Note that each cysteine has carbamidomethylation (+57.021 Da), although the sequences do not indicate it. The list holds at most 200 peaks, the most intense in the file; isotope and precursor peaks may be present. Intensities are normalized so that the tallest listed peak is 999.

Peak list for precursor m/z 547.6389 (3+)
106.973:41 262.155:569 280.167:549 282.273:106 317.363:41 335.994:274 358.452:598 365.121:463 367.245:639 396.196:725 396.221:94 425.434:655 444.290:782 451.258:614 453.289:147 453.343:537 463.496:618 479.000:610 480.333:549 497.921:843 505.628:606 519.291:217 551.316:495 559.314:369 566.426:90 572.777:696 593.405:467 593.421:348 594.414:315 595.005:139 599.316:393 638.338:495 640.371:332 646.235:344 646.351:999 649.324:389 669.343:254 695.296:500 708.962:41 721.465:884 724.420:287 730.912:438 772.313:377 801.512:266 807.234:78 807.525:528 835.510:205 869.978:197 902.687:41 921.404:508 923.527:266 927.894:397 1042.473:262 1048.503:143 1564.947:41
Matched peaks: y4 444.290; y5 559.314; y5^2+ 280.167; y6 646.351; y9 1048.503; b3 367.245; b4 480.333; b5 593.421; b6 721.465; b7 835.510; b10^2+ 599.316; y10-NH3^2+ 572.777; a7 807.525
Matches:
1) RPLLLQNCSDGVLR	high, 99%
Modifications: only the fixed ones | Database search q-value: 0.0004 | Measured neutral mass: 1639.895 Da | Residues the ladder does not order: R1-L3, G11-R14

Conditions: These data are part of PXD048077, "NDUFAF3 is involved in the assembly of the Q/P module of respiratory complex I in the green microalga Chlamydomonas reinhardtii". The specimen is from Chlamydomonas reinhardtii. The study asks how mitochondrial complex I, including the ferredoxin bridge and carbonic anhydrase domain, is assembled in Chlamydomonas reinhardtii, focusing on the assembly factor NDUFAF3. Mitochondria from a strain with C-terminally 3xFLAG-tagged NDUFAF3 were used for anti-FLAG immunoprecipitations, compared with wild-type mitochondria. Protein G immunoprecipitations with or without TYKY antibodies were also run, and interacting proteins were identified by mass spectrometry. Sample details: material: purified mitochondria; extract: immunoprecipitation eluate. The proteins underwent trypsin digestion. These spectra were measured on Q Exactive.